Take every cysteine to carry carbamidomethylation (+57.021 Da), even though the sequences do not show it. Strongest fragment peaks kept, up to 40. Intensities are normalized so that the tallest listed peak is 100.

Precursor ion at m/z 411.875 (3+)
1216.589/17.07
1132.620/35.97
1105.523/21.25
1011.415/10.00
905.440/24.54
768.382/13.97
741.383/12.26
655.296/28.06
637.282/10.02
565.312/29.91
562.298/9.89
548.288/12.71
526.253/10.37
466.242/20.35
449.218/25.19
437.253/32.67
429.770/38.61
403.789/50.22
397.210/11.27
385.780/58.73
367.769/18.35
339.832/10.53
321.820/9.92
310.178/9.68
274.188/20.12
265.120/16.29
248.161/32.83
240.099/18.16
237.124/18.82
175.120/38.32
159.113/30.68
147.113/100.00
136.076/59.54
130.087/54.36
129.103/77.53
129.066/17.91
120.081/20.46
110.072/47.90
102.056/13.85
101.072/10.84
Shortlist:
1) KAEHIEESYK, high, 99%
Mods: none | Calculated monoisotopic mass: 1232.6037 Da | Backbone bonds with an ion: 8 of 9 | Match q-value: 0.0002 | Order taken from the database: A2-E3
Annotated peaks: 147.113 is y1 | 129.103 is y1-H2O | 136.076 is immonium Y | 130.087 is y1-NH3 | 110.072 is immonium H | 655.296 is y5 | 449.218 is b4-NH3 | 905.440 is y7 | 1105.523 is y9 | 466.242 is b4 | 768.382 is y6 | 102.056 is immonium E | 397.210 is y3 | 526.253 is y4 | 637.282 is y5-H2O | 562.298 is b5-NH3 | 310.178 is y2

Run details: Protease for the digest: trypsin. Where isotope peaks gave a fragment's charge, it was converted to its singly charged m/z.